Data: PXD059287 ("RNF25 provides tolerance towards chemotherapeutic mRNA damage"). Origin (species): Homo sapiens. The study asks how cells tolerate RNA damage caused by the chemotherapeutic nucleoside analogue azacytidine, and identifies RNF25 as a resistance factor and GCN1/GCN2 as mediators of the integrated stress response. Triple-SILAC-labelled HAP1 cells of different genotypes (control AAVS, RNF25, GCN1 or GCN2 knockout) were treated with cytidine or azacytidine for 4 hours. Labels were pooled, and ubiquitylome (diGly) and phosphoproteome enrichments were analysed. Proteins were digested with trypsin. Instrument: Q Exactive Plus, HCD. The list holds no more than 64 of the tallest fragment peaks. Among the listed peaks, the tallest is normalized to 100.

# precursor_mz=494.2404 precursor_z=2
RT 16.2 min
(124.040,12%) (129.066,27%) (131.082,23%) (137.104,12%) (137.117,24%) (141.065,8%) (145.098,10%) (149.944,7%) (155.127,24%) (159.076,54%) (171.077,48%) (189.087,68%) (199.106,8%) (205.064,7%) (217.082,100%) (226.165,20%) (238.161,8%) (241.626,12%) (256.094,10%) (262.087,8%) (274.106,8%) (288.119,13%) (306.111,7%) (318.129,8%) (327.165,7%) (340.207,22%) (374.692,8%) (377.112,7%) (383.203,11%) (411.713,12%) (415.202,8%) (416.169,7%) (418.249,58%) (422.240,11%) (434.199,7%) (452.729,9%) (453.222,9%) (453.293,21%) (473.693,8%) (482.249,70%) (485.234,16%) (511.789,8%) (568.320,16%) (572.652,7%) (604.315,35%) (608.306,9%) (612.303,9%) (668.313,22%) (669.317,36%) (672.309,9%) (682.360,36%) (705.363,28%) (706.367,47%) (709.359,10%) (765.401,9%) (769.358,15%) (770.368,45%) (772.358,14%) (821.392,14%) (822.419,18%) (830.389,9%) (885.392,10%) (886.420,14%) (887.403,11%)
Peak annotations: 131.082 a2, 137.117 y1-H2O, 141.065 b2-H2O, 155.127 y1, 159.076 b2, 226.165 y2, 306.111 b3, 340.207 y3, 377.112 int. M[+15.9949]ND, 383.203 y7-CH4SO++, 415.202 y7++, 453.293 y4, 485.234 prec-H2O++, 568.320 y5, 682.360 y6, 765.401 y7-CH4SO, 822.419 y8-CH4SO, 886.420 y8
Possible peptides:
1) TGM[+15.9949]NDLNAK[+8.0142], probability 0.99
Mods: oxidation on M3 and a heavy SILAC label on K9
Error: +8.1 ppm
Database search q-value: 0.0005
Protein: Poly(ADP-ribose) glycohydrolase (PARG, Q86W56)
Protein's organism: Homo sapiens
Precursor neutral mass: 986.466 Da
Order not fixed by the main ion series: none